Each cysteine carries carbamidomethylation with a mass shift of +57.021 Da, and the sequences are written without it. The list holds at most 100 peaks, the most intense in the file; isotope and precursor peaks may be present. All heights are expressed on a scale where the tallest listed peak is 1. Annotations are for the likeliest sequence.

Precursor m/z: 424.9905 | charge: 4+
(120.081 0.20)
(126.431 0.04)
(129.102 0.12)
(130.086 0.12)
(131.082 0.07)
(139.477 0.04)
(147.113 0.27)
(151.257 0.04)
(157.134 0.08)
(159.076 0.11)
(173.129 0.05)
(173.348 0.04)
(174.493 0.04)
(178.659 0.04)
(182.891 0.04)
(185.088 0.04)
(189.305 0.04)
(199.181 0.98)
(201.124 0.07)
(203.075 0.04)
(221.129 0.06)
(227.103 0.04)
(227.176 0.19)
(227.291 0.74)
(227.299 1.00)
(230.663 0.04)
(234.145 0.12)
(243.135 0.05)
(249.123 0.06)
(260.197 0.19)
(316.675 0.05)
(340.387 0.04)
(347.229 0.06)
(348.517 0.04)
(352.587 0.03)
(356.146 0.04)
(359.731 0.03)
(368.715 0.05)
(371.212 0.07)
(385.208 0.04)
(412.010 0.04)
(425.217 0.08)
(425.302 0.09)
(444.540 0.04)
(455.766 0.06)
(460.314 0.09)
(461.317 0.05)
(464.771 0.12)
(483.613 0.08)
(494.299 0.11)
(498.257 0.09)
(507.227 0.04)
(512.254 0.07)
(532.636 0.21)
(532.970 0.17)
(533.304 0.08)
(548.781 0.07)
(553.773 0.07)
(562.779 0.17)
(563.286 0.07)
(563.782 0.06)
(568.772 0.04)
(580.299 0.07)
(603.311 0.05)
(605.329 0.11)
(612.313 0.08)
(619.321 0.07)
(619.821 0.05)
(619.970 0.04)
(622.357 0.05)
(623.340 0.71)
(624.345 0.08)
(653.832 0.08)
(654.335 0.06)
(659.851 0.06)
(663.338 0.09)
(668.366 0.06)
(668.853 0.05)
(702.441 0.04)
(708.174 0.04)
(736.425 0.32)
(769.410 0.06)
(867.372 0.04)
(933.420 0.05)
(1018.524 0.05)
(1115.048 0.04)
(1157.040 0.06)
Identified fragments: 147.113 -> y1+ +K | 260.197 -> y2+ +L | 460.314 -> y4+ +SL | 230.663 -> y4++ | 702.441 -> y6+ +EL | 464.771 -> y8++ +PE | 483.613 -> y12+++ | 532.636 -> y13+++ +F | 249.123 -> b2+ +TF | 769.410 -> b6+ | 385.208 -> b6++ | 498.257 -> b8++ +PE | 562.779 -> b9++ +E | 619.321 -> b10++ +L | 129.102 -> y1-H2O+ | 130.086 -> y1-NH3+ | 455.766 -> y8-H2O++ | 553.773 -> b9-H2O++ | 653.832 -> b11-H2O++ | 221.129 -> a2+ | 356.146 -> int(PEE) | 120.081 -> imm(F) | 461.317 -> y4+ iso1 | 532.970 -> y13+++ iso1 | 533.304 -> y13+++ iso2 | 563.286 -> b9++ iso1 | 563.782 -> b9++ iso2 | 619.821 -> b10++ iso1 | 654.335 -> b11-H2O++ iso1
Potential peptides:
1) TFNIRHPEELSLLK 99%
PTMs: none | Cleavages seen: 8 of 13 | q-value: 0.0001 | Protein match: Fermitin family homolog 2 (FERMT2, Q96AC1) | Location: 129-142 | Species: Homo sapiens | Observed mass: 1695.933 Da | Order not shown by the fragments: N3-H6, P7-E8, S11-L12

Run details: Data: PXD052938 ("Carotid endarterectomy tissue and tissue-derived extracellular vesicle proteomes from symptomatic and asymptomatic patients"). Species of origin: Homo sapiens. Enzymatic digestion was performed using trypsin. Which instrument and fragmentation? Orbitrap Exploris 480 and HCD.